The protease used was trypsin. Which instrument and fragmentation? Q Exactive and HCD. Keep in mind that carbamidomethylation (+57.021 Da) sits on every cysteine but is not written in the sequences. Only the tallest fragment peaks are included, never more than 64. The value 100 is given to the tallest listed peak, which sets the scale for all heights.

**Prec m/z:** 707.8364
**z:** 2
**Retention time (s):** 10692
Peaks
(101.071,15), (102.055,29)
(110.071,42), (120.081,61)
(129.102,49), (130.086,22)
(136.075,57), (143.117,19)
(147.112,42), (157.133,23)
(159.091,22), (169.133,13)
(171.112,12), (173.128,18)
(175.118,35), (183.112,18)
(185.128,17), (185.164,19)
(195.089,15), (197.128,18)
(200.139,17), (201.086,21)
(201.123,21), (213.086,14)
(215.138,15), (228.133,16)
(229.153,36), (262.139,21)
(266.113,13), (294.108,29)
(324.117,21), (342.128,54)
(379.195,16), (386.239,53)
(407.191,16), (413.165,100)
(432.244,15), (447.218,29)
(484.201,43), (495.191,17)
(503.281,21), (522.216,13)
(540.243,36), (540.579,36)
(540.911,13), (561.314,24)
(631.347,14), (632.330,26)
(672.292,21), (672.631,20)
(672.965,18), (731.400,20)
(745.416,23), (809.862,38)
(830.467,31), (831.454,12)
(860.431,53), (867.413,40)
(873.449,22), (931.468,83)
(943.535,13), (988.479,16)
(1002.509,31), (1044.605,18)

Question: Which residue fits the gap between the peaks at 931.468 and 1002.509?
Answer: Peak-to-peak difference 71.041; matches alanine (A), residue mass 71.037.

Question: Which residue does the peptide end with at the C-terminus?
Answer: Lysine [K].

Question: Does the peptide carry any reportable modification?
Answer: Yes, record cyclisation to pyroglutamate on the N-terminus.

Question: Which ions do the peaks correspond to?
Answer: y1 +K at 147.112, y2 +D at 262.139, y4 +AV at 432.244, y5 +A at 503.281, y8 +DLE at 860.431, y9 +A at 931.468, y10 +A at 1002.509, b2 +(pyro)-QT at 213.086, b3 +E at 342.128, b4 +A at 413.165, b5 +A at 484.201, y1-H2O at 129.102, y1-NH3 at 130.086, b3-H2O at 324.117, imm. Q at 101.071, imm. E at 102.055

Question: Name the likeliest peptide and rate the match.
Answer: (pyro)-QTEAAADLEAAVDK, confident

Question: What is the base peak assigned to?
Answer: m/z 413.165 is labelled b4, which refers to the first 4 residues (QTEA), charge 1+.

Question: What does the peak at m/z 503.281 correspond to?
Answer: Identity of m/z 503.281: y5 - the last 5 residues (AAVDK), charge 1+.

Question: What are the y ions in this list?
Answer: y1, y2, y4, y5, y8, y9 and y10.